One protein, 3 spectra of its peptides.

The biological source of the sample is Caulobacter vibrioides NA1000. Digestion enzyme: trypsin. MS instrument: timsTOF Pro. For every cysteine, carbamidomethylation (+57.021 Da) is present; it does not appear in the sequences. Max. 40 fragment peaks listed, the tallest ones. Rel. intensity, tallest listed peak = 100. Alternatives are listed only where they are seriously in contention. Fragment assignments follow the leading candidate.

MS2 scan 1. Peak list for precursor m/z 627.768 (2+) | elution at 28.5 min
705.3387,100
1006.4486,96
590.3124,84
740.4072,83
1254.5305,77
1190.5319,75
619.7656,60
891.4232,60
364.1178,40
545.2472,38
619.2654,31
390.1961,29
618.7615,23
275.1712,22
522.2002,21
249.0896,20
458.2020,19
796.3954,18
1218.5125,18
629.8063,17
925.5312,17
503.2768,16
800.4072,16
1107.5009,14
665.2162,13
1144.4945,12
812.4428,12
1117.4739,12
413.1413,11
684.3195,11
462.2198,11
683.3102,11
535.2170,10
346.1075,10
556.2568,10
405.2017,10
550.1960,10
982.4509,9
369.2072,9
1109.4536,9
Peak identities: 249.0896 -> b2; 275.1712 -> y3; 346.1075 -> b3-H2O; 364.1178 -> b3; 390.1961 -> y4; 503.2768 -> y5; 522.2002 -> a4; 545.2472 -> y10-H2O++; 550.1960 -> b4; 590.3124 -> y6; 618.7615 -> parent-H2O++; 619.2654 -> parent-NH3++; 665.2162 -> b5; 705.3387 -> y7; 891.4232 -> y8; 1006.4486 -> y9; 1107.5009 -> y10; 1254.5305 -> parent
Proposed peptides:
1. M(+15.99)TDWDSLDAGK	very high

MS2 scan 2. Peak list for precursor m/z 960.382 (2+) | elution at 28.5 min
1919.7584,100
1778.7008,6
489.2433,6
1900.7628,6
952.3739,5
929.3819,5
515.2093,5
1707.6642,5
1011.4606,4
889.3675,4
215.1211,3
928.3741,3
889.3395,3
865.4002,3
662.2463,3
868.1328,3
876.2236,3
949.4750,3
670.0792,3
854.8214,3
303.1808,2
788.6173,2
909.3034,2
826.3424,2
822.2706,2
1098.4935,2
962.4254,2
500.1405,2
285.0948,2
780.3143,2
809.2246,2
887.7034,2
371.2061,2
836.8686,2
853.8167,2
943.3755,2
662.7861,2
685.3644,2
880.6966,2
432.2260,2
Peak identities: 303.1808 -> y3; 432.2260 -> y4; 489.2433 -> y5; 515.2093 -> b6; 662.2463 -> b7; 685.3644 -> y7-CH4SO; 780.3143 -> y14-H2O++; 822.2706 -> b8; 853.8167 -> y15++; 889.3395 -> y16++; 909.3034 -> b9; 1011.4606 -> y9; 1098.4935 -> y10; 1919.7584 -> parent
Proposed peptides:
1. AAAEGDM(+15.99)CSFDM(+15.99)LGEGAR	very high

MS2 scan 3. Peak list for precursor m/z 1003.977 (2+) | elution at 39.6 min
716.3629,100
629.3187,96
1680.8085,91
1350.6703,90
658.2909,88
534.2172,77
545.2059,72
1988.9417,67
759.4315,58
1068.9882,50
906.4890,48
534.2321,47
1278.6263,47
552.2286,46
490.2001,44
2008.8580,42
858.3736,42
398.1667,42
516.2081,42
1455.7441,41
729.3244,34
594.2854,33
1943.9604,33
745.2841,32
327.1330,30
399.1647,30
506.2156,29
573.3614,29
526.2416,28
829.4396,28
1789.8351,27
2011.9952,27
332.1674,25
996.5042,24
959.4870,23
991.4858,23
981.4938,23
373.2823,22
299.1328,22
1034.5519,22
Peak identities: 327.1330 -> b2; 373.2823 -> y3; 398.1667 -> b3; 545.2059 -> b4; 573.3614 -> y5; 658.2909 -> b5; 729.3244 -> b6; 759.4315 -> y7; 858.3736 -> b7; 906.4890 -> y8; 1034.5519 -> y9; 1278.6263 -> y11; 1680.8085 -> y15
Proposed peptides:
1. YYAM(+15.99)LAEDQFGEAEILK	very high

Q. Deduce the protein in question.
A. Bifunctional protein PutA (putA, A0A0H3C5Q1).

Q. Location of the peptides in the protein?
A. MTDWDSLDAGK (1-11), AAAEGDMCSFDMLGEGAR (183-200), YYAMLAEDQFGEAEILK (648-664).

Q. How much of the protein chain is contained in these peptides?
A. Sequence coverage: 46/1029 residues, 4%.